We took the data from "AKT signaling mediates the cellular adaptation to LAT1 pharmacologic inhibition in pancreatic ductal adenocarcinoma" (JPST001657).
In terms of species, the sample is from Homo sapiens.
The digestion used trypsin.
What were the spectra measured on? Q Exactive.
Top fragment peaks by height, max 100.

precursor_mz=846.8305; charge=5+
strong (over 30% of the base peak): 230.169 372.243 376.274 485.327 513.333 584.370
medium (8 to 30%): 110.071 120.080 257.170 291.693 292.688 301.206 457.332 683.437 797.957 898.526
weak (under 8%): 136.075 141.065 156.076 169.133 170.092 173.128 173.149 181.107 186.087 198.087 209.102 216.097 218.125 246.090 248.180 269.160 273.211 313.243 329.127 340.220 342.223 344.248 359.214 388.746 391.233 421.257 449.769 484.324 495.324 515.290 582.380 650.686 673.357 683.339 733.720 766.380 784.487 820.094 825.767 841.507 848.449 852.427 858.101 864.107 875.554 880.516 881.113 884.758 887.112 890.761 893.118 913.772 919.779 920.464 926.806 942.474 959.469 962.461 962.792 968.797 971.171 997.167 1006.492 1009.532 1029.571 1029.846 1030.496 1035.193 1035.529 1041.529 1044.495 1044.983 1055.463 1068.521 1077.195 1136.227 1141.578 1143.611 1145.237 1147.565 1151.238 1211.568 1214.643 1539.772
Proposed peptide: [TMT6plex]-AAIPPPVYEEQDRPRS[Phospho]PTGPSNSFLANMGGTVAHK[TMT6plex], medium; else [TMT6plex]-AAIPPPVYEEQDRPRSPTGPSNS[Phospho]FLANMGGTVAHK[TMT6plex], very low; else [TMT6plex]-AAIPPPVYEEQDRPRSPTGPS[Phospho]NSFLANMGGTVAHK[TMT6plex], very low; else [TMT6plex]-AAIPPPVYEEQDRPRSPT[Phospho]GPSNSFLANMGGTVAHK[TMT6plex], very low
Same sequence; the site is what is uncertain.
Source protein: Splicing factor 45 (RBM17, Q96I25)
Position in protein: 207-241
Protein's organism: Homo sapiens
Measured neutral mass: 4229.116 Da
Labelled peaks for the leading candidate: H immonium 110.071, F immonium 120.080, Y immonium 136.075, int. AH-CO 181.107, int. AN 186.087, int. GGT-H2O 198.087, int. AH 209.102, int. GGT 216.097, cleaved tag 230.169, int. NM 246.090, y2++ 257.170, a1 273.211, y3++ 292.688, b1 301.206, y4++ 342.223, a2 344.248, b2 372.243, y1 376.274, int. PPPV 391.233, y6++ 421.257, y7++ 449.769, a3 457.332, b3 485.327, y2-H2O 495.324, y2 513.333, y8++ 515.290, b4 582.380, y3 584.370, y18+++ 673.357, int. PPPVYE 683.339, y4 683.437, y5 784.487, y6 841.507, b13++ 848.449, b21+++ 852.427, b7 875.554, y7-H2O 880.516, y7 898.526, y8 1029.571, b26+++ 1029.846, y9 1143.611, y10 1214.643, b12 1539.772